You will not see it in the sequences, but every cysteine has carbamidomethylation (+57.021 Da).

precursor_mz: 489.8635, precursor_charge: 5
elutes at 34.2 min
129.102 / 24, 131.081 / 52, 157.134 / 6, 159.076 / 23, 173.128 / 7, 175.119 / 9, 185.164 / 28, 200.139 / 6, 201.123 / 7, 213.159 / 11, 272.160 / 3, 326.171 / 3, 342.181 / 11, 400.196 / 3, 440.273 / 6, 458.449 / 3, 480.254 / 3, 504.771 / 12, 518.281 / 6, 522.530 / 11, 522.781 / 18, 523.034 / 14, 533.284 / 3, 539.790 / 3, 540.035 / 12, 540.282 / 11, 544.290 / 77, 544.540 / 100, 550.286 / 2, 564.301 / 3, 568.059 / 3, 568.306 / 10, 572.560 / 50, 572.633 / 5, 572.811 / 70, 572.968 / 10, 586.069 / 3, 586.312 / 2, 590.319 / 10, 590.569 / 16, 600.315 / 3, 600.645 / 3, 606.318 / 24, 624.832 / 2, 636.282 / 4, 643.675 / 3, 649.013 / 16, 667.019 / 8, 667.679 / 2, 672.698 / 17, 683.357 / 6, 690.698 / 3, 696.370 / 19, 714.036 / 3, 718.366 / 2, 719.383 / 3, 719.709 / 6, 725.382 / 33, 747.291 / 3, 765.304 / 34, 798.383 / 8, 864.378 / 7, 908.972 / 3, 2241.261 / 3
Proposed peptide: SAISAAKTGVRFSAATKDNEHKR (0.99)
Calculated monoisotopic mass: 2444.2884 Da; Mass error: -3.0 ppm; Explained intensity: 28%; Cleavages seen: 11 of 22; From protein: Nucleolar and spindle-associated protein 1 (NUSAP1, Q9BXS6); Residues: 273-295; Species: Homo sapiens; Observed mass: 2444.281 Da
Peak labels:
129.102 / 24 "?", 131.081 / 52 "a2", 157.134 / 6 "?", 159.076 / 23 "b2", 173.128 / 7 "?", 175.119 / 9 "y1", 185.164 / 28 "?", 200.139 / 6 "?", 201.123 / 7 "?", 213.159 / 11 "?", 272.160 / 3 "b3", 326.171 / 3 "?", 342.181 / 11 "y5++", 400.196 / 3 "?", 440.273 / 6 "y3", 458.449 / 3 "?", 480.254 / 3 "?", 504.771 / 12 "?", 518.281 / 6 "?", 522.530 / 11 "?", 522.781 / 18 "?", 523.034 / 14 "?", 533.284 / 3 "?", 539.790 / 3 "?", 540.035 / 12 "?", 540.282 / 11 "?", 544.290 / 77 "?", 544.540 / 100 "?", 550.286 / 2 "?", 564.301 / 3 "?", 568.059 / 3 "?", 568.306 / 10 "?", 572.560 / 50 "?", 572.633 / 5 "y15+++", 572.811 / 70 "?", 572.968 / 10 "y15+++ 13C", 586.069 / 3 "?", 586.312 / 2 "?", 590.319 / 10 "?", 590.569 / 16 "?", 600.315 / 3 "?", 600.645 / 3 "?", 606.318 / 24 "y16+++", 624.832 / 2 "?", 636.282 / 4 "?", 643.675 / 3 "?", 649.013 / 16 "y17+++", 667.019 / 8 "?", 667.679 / 2 "?", 672.698 / 17 "y18+++", 683.357 / 6 "y5", 690.698 / 3 "?", 696.370 / 19 "y19+++", 714.036 / 3 "?", 718.366 / 2 "?", 719.383 / 3 "?", 719.709 / 6 "?", 725.382 / 33 "y20+++", 747.291 / 3 "?", 765.304 / 34 "?", 798.383 / 8 "y6", 864.378 / 7 "?", 908.972 / 3 "y16++", 2241.261 / 3 "?"

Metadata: The biological source of the sample is Homo sapiens. Proteolysis: trypsin. Acquired with HCD fragmentation.